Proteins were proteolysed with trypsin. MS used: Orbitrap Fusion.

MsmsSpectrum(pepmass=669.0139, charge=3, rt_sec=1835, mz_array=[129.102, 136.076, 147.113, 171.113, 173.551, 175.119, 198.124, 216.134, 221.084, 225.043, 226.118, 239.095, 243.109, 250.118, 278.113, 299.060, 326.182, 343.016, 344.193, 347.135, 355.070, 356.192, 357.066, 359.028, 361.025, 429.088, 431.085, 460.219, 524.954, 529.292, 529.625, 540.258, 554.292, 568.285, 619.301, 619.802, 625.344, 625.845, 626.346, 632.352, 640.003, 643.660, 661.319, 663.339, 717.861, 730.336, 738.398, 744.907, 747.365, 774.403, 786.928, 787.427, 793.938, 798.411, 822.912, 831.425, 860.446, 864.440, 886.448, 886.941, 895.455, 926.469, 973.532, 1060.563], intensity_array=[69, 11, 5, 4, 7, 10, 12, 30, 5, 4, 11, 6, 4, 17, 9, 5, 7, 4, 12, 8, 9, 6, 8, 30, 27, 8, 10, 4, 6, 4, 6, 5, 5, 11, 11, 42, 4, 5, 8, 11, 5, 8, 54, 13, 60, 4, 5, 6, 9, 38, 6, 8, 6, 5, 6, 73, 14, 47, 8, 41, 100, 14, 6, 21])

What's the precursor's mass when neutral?
2004.020 Da. Working: subtract the proton mass 1.00728 from the m/z, then multiply by 3.

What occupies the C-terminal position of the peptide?
R, arginine.

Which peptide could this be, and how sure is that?
SKQNLIGERDPVQVYCR (confident, 99%)

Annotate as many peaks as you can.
[(895.455, "y15^2+"), (831.425, "y14^2+"), (717.861, "y12^2+"), (661.319, "y11^2+"), (864.440, "y7"), (886.941, "y15-NH3^2+"), (774.403, "y13^2+"), (216.134, "b2"), (663.339, "prec-NH3^3+"), (198.124, "b2-H2O"), (344.193, "b3"), (136.076, "immonium Y"), (568.285, "y9^2+"), (175.119, "y1"), (886.448, "y15-H2O^2+"), (326.182, "b3-H2O"), (822.912, "y14-NH3^2+"), (356.192, "int. QNL"), (640.003, "y16^3+"), (540.258, "y4"), (554.292, "b5-NH3"), (171.113, "int. IG"), (243.109, "int. QN")]